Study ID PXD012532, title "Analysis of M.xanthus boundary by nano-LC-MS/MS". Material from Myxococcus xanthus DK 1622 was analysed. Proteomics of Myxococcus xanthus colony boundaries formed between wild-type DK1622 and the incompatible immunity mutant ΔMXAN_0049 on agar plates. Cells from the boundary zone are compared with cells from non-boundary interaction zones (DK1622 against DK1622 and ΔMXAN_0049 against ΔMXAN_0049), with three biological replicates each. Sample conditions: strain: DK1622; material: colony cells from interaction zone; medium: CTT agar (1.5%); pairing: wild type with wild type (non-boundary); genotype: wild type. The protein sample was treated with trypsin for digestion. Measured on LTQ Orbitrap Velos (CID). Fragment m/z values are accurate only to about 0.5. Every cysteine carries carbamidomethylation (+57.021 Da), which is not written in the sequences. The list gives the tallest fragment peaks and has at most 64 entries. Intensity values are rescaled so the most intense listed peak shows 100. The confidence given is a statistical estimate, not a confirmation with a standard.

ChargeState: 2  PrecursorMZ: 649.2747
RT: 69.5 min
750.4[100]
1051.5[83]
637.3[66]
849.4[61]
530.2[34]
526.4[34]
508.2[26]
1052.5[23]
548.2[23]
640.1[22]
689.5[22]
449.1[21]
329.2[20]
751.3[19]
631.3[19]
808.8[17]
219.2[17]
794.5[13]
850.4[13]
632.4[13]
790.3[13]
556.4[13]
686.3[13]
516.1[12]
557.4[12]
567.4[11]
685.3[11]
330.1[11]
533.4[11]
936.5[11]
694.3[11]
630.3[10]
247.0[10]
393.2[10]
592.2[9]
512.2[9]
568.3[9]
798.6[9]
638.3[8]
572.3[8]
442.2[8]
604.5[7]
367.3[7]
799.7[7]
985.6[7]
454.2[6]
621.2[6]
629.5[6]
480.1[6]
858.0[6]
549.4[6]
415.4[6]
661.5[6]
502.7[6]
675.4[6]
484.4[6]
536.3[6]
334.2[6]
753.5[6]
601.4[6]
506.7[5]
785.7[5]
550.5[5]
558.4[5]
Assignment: DMN(+0.98)SVIEDMSR - high
Modifications: deamidation on N3
Elemental formula: C50H84N14O22S2
Calculated mass: 1296.5326 Da
Precursor error: +1.7 ppm
Measured neutral mass: 1296.535 Da
Residues whose order the peaks leave open: D1-M2, M9-R11
Peaks accounted for:
mz,ion
219.2,a2
247.0,b2
334.2,a3
393.2,y3
449.1,b4
508.2,y4
526.4,y9^2
530.2,b5-H2O
548.2,b5
549.4,b5 13C
637.3,y5
638.3,y5 13C
750.4,y6
751.3,y6 13C
790.3,b7
849.4,y7
850.4,y7 13C
936.5,y8
1051.5,y9
1052.5,y9 13C